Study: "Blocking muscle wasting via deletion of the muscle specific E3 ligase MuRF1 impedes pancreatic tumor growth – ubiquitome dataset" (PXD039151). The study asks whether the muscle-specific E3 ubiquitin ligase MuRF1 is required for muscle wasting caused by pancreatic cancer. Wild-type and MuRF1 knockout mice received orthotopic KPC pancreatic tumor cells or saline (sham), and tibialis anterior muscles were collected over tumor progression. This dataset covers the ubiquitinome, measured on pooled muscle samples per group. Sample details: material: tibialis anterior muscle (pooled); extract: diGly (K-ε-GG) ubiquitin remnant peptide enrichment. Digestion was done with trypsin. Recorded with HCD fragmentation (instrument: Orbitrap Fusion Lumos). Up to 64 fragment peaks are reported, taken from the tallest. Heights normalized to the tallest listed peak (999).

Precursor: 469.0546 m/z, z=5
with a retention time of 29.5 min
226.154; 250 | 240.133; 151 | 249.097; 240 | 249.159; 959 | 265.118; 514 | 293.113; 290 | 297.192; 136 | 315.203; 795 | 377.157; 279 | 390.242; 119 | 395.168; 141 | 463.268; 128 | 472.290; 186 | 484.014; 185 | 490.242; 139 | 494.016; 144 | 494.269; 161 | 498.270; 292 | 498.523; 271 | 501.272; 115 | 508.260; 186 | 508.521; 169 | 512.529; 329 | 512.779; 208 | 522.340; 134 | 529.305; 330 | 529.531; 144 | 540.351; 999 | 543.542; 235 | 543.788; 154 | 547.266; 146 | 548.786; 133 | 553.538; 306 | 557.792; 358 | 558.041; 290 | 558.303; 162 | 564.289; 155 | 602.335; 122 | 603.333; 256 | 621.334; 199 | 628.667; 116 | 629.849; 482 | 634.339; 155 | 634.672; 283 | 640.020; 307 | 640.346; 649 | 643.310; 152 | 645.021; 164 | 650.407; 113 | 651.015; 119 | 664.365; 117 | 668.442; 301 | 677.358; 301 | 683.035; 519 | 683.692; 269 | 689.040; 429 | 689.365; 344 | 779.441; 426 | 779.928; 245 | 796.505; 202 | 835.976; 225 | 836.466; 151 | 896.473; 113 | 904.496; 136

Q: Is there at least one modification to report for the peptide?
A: Reportable modification: yes; a diglycine remnant of ubiquitin on K8.

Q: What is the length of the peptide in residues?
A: 19 residues in total.

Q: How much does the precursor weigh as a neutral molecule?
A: 2340.237 Da, obtained as 5 × (m/z − 1.00728).

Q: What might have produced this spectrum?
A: LYEQHLGK[+114.0429]SNNFQKPKPAK
Confidence in the match: very strong

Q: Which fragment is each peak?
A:
ion	m/z
y(3)	315.203
y(5)	540.351
y(6)	668.442
y(7)	796.505
y(8) 2+	472.290
y(9) 2+	529.305
y(11) 2+	629.849
y(13) 2+	779.441
y(14) 2+	835.976
y(15) 2+	904.496
y(15) 3+	603.333
y(17) 3+	689.040
y(3)-H2O	297.192
y(7)-NH3 2+	390.242
y(11)-NH3 2+	621.334
a(2)	249.159
internal EQH-H2O	377.157
internal EQH	395.168

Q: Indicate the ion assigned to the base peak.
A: The signal at m/z 540.351 is annotated y(5): the last 5 residues (PKPAK), charge 1+.

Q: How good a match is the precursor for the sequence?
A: Since the calculated m/z is 469.0540, the error works out to +1.2 ppm.

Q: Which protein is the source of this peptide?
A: Myosin-4 (Myh4, Q5SX39), residues 555 to 573; number of other genes with the same peptide: 1.